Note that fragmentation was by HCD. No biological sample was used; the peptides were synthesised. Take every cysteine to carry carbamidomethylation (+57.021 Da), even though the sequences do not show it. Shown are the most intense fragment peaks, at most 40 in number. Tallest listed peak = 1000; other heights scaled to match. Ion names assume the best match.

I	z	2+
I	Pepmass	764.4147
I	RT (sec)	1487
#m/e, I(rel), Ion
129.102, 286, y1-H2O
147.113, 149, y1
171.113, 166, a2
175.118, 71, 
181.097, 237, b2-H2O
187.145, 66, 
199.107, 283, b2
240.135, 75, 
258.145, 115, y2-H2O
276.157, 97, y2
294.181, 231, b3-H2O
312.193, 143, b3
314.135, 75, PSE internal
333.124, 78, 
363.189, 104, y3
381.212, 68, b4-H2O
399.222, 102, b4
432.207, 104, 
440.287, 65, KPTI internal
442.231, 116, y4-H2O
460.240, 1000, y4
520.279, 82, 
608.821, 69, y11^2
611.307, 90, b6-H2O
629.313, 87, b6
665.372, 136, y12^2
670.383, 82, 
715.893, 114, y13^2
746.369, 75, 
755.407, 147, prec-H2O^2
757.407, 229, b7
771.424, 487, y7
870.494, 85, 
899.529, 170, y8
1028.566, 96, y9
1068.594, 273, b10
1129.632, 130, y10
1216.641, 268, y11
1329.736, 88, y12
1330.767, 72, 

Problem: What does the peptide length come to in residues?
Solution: 14 residues long.

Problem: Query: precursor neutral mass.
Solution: 1526.815 Da, which is the difference m/z − 1.00728 multiplied by 2.

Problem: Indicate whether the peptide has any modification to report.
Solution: No, none.

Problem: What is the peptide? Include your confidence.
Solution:
1) PTISTEKPTIPSEK - confident